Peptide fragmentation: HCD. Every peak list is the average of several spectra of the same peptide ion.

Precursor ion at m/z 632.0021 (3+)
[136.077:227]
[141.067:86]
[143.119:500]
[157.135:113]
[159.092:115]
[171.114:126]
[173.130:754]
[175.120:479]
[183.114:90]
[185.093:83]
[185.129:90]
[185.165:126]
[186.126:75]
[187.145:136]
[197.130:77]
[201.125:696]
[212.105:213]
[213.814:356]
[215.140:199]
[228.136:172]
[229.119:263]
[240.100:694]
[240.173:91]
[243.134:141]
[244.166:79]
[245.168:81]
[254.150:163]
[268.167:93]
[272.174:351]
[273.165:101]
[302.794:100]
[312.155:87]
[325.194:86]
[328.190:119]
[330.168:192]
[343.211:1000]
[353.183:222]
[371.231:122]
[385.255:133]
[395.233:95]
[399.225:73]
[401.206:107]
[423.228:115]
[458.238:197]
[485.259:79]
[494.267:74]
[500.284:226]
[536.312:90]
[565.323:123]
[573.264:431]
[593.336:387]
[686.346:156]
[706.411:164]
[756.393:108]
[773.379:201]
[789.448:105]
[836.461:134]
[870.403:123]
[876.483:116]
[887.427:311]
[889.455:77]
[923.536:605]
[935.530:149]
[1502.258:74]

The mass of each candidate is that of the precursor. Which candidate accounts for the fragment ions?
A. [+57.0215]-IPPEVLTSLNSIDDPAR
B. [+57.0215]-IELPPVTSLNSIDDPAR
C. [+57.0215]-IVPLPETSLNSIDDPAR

A: [+57.0215]-IPPEVLTSLNSIDDPAR.

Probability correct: 99%
Fragment ions:
ion	m/z
a1+	143.119
b1+	171.114
y1+	175.120
a2+	240.173
b2+	268.167
y3-H2O+	325.194
y3+	343.211
internal-PPEV	423.228
y4+	458.238
b4+	494.267
internal-PPEVL	536.312
y5+	573.264
b5+	593.336
y6+	686.346
b6+	706.411
y14-H2O++	756.393
y7+	773.379
b7-H2O+	789.448
y8-NH3+	870.403
b8-H2O+	876.483
y8+	887.427